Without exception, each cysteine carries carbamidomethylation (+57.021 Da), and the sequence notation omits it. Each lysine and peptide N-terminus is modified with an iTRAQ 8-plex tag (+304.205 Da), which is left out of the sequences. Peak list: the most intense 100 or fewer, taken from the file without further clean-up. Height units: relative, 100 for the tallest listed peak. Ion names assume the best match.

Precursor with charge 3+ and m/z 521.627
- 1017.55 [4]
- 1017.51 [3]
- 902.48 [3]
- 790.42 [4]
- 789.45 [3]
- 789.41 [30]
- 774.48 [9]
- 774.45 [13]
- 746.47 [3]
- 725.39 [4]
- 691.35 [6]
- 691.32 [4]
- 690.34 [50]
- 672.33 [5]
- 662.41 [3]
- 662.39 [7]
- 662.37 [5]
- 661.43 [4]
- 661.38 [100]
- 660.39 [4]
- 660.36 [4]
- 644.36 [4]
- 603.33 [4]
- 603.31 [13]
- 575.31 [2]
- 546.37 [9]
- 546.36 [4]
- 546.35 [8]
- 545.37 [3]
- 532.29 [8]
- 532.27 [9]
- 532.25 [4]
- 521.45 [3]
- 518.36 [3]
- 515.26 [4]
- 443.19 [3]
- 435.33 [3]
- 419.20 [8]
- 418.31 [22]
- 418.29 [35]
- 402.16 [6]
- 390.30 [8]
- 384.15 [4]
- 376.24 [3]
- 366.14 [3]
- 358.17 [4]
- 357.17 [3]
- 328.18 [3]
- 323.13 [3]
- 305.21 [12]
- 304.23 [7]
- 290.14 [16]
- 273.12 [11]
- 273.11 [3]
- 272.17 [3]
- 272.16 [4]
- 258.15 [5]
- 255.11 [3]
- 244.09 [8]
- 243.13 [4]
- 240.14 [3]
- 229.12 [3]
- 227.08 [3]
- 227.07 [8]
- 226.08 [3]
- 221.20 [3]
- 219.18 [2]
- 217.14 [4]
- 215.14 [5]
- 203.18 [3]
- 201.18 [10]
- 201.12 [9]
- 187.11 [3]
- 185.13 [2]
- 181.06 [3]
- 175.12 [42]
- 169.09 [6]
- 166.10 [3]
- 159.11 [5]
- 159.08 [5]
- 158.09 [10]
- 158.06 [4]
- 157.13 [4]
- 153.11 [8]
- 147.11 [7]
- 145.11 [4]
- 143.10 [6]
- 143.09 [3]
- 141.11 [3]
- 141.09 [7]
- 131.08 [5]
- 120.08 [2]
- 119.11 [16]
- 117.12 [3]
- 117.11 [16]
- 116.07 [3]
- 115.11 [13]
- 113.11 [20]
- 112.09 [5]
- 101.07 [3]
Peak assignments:
101.07 immonium Q
112.09 immonium R-NH3
113.11 reporter ion
115.11 reporter ion
117.11 reporter ion
117.12 reporter ion
119.11 reporter ion
131.08 int(SA-CO)
158.09 y1-NH3
159.08 int(SA)
175.12 y1
187.11 int(VS)
215.14 int(LE-CO)
243.13 int(LE)
244.09 int(QD)
258.15 int(VSA)
273.12 y2-NH3
290.14 y2
305.21 whole tag
357.17 int(QDI)
390.30 a1
402.16 y3-NH3
418.29 b1
419.20 y3
518.36 a2
532.27 y4
546.36 b2
603.31 y5
644.36 b3-NH3
661.38 b3
672.33 y6-H2O
690.34 y6
746.47 a4
774.48 b4
789.41 y7
902.48 y8
1017.51 y9
Ranking: {"LQDIVSALEDR": "very high, 99%"}
Matched intensity: 63%
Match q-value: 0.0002
Protein's organism: Felis catus

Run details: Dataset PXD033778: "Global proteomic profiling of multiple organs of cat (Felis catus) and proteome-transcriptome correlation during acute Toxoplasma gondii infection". This one is from Felis catus. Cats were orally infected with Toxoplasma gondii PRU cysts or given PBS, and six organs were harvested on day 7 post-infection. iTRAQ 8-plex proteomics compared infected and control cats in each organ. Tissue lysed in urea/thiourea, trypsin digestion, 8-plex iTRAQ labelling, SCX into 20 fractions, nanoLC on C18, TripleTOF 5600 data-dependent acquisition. The sample: time: 7 days post-infection. Digestion: trypsin. Instrument used: TripleTOF 5600.